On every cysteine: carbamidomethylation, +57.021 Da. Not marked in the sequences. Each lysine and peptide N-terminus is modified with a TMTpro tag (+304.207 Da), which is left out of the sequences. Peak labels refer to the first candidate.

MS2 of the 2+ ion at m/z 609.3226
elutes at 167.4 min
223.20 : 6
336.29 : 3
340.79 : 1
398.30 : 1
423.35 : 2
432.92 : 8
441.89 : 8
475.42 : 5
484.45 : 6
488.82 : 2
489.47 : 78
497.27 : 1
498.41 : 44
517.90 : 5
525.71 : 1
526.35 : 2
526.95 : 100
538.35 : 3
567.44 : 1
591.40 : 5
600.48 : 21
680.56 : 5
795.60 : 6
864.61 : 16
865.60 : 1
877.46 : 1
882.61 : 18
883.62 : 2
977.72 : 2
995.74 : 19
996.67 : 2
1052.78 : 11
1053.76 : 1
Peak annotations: [(223.20, "y2"), (336.29, "y3"), (423.35, "y4"), (538.35, "y5"), (567.44, "b2"), (600.48, "parent-H2O++"), (680.56, "b3"), (795.60, "b4"), (864.61, "b5-H2O"), (882.61, "b5"), (883.62, "b5 M+1"), (977.72, "b6-H2O"), (995.74, "b6"), (996.67, "b6 M+1"), (1052.78, "b7"), (1053.76, "b7 M+1")]
Potential peptides:
  DFLDSLGF - 99%
Calculated mass: 1216.6300 Da | Precursor mass error: +0.5 ppm | Bond coverage: 6 of 7 | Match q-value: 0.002 | Protein match: Thymidylate synthase (TYMS, P04818) | Residues: 116-123 | Protein's organism: Homo sapiens | Observed mass: 1216.631 Da

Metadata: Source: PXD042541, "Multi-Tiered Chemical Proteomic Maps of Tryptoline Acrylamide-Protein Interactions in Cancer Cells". organism=Homo sapiens. Experimental condition: strain: Ramos; material: cells. Cleavage enzyme: trypsin. For these spectra the fragmentation method was CID. Fragments were measured at unit resolution, so match them within 0.5 m/z.